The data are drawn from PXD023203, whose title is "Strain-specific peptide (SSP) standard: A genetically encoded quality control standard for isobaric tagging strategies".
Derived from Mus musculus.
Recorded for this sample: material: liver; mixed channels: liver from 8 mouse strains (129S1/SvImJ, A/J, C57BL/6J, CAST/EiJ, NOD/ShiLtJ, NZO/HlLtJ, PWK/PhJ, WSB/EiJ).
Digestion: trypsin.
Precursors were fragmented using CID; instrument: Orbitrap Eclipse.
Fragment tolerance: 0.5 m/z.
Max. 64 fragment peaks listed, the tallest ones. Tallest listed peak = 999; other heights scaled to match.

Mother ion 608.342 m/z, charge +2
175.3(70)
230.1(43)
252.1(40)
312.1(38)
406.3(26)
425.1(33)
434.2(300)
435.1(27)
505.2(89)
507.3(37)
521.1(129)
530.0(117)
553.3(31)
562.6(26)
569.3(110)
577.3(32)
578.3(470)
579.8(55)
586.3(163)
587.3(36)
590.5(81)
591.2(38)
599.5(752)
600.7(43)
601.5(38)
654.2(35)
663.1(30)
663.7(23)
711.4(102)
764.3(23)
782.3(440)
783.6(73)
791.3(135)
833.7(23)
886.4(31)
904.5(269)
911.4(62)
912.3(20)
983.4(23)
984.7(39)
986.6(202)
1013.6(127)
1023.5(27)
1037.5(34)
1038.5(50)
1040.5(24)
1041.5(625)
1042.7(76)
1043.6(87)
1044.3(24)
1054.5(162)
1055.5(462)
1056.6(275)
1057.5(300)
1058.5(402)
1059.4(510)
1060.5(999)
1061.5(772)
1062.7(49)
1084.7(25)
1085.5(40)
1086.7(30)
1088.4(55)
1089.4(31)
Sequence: (tmtpro)-EAGTQLHR
Confidence: confident
PTMs: a TMTpro tag on the N-terminus | Explained intensity: 34% | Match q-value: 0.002 | Species: Mus musculus
Fragment assignments: 312.1 y2, 425.1 y3, 553.3 y4, 711.4 y6, 782.3 y7, 434.2 b1, 505.2 b2, 791.3 b5, 904.5 b6, 1041.5 b7, 521.1 b7++, 886.4 b6-H2O, 1023.5 b7-H2O, 406.3 a1, 1013.6 a7, 599.5 p-H2O++, 435.1 b1 iso1, 1042.7 b7 iso1